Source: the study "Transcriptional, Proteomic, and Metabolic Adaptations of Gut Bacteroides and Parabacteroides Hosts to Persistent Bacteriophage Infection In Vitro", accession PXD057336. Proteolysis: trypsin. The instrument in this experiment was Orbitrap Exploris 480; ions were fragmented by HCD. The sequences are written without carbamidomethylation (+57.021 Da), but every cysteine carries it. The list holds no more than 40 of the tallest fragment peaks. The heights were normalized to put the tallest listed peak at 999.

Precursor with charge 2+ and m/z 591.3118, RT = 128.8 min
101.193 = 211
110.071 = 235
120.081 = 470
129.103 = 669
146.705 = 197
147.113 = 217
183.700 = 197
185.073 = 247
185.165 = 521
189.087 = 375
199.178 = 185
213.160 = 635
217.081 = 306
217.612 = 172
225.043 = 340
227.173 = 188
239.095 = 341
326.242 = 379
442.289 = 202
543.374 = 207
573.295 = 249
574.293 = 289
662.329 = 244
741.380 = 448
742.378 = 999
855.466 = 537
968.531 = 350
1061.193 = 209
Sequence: no peptide assigned